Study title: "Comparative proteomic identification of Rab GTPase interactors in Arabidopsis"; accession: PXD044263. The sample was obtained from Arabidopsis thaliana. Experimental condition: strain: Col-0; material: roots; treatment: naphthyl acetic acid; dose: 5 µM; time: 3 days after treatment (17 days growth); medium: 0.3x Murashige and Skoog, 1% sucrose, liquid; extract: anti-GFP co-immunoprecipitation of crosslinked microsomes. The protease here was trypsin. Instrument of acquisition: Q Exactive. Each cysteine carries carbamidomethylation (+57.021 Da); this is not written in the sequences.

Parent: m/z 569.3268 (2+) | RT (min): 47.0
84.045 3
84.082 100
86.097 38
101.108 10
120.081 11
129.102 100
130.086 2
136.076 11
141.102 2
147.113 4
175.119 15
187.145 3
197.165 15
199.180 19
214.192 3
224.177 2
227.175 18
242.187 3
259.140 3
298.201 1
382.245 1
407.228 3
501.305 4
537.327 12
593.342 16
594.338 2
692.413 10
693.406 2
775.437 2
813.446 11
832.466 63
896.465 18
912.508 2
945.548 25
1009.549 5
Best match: KIGM(+15.99)VGLFTR
Certainty: 0.99
Elemental formula: C51H88N14O13S
Calculated monoisotopic mass: 1136.6376 Da
Explained intensity: 62%
Backbone bonds with an ion: 5 of 9
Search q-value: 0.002
Neutral mass: 1136.639 Da
Peak assignments: {"84.082": "imm(K-NH3)", "86.097": "imm(L/I)", "101.108": "a1", "120.081": "imm(F)", "175.119": "y1", "214.192": "a2", "224.177": "b2-H2O", "242.187": "b2", "259.140": "y2-NH3", "382.245": "b4-CH4SO", "537.327": "parent-CH4SO^2", "593.342": "y5", "692.413": "y6", "832.466": "y8-CH4SO", "896.465": "y8", "945.548": "y9-CH4SO", "1009.549": "y9"}